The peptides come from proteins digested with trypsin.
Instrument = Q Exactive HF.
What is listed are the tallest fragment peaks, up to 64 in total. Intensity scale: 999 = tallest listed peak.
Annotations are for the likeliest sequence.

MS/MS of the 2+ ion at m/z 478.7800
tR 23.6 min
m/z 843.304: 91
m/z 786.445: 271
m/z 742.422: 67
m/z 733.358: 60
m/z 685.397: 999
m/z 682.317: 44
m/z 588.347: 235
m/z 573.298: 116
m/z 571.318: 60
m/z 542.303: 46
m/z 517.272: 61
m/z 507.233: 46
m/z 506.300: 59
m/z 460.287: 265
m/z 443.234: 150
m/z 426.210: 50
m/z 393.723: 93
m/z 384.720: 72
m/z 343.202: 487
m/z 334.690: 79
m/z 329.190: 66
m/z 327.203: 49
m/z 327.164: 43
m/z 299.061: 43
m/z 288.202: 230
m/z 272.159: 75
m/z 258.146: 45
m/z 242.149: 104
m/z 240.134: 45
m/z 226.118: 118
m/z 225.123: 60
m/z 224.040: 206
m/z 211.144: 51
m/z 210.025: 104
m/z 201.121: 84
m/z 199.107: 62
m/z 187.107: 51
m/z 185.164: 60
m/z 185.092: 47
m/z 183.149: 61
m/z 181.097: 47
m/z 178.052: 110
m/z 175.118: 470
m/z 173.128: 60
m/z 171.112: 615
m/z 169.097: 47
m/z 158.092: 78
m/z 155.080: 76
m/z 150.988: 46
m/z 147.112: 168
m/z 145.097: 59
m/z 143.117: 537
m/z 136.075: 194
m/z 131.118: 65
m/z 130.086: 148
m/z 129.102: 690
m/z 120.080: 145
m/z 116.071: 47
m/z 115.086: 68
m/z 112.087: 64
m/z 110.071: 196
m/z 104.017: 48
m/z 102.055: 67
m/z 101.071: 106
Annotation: {"101.071": "imm(Q)", "112.087": "imm(R-NH3)", "143.117": "a2", "158.092": "y1-NH3", "171.112": "b2", "173.128": "int(VT-CO)", "175.118": "y1", "181.097": "int(TP-H2O)", "199.107": "int(TP)", "201.121": "int(VT)", "226.118": "int(PQ)", "272.159": "b3", "327.164": "int(TPQ)", "334.690": "y6-NH3++", "343.202": "y6++", "384.720": "y7-H2O++", "393.723": "y7++", "460.287": "y4", "571.318": "y5-NH3", "588.347": "y5", "685.397": "y6", "786.445": "y7"}
Interpretation: AVTPQTLAR 0.99
PTMs: none | Molecular formula: C41H73N13O13 | Mass error: +0.4 ppm | Bonds covered: 5 of 8 | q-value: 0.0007 | Measured neutral mass: 955.545 Da | Order not shown by the fragments: A1-V2, T6-A8